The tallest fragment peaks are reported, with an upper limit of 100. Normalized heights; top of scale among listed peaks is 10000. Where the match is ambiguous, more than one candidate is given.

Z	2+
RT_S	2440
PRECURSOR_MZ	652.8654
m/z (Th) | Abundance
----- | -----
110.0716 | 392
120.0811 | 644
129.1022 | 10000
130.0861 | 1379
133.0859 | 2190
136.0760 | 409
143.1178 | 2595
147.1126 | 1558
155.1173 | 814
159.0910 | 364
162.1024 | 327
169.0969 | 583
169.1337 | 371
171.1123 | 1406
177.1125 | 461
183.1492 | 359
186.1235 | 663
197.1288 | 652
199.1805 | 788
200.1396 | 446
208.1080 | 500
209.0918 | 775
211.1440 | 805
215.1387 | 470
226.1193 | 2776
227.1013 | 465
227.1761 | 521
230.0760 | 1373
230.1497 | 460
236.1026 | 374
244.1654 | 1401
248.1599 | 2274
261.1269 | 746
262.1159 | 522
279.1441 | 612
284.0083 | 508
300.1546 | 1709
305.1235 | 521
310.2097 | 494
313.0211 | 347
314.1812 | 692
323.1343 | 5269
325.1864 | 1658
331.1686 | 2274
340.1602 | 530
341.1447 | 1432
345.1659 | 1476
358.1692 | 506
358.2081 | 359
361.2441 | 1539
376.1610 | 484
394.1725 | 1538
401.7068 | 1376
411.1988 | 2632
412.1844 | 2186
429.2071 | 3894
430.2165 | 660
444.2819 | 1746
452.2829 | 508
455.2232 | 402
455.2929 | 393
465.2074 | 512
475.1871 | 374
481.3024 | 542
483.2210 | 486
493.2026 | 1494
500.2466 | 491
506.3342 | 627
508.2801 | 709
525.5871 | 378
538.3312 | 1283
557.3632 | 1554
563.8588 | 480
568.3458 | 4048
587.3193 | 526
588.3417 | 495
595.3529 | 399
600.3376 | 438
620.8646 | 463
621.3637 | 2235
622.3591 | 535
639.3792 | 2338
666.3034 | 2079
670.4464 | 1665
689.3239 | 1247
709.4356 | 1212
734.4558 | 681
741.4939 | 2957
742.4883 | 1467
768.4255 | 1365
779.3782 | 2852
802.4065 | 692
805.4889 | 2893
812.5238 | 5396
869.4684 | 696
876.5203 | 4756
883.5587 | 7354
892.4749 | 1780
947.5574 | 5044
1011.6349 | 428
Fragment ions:
147.1126 y1
248.1599 y2
361.2441 y3
508.2801 y4
621.3637 y5
734.4558 y6
805.4889 y7
876.5203 y8
947.5574 y9
538.3312 y10^2
595.3529 y11^2
230.0760 b2
358.1692 b3
429.2071 b4
500.2466 b5
129.1022 y1-18
130.0861 y1-17
230.1497 y2-18
444.2819 y4-64
557.3632 y5-64
670.4464 y6-64
812.5238 y8-64
883.5587 y9-64
506.3342 y10-64^2
340.1602 b3-18
341.1447 b3-17
411.1988 b4-18
412.1844 b4-17
483.2210 b5-17
620.8646 precursor-64^2
314.1812 int. NKA
Assignment: DNKAAALLM[+15.9949]LTK
Certainty: 99%
Other contenders: none close
Modified residues: oxidation on M9
Elemental formula: C56H101N15O18S
Backbone bonds with an ion: 11 of 11
Organism: Homo sapiens
Observed mass: 1303.716 Da
Residues the ladder does not order: none

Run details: Sample species: Homo sapiens. Proteins were cut into peptides with trypsin. The peptide ions were fragmented by HCD.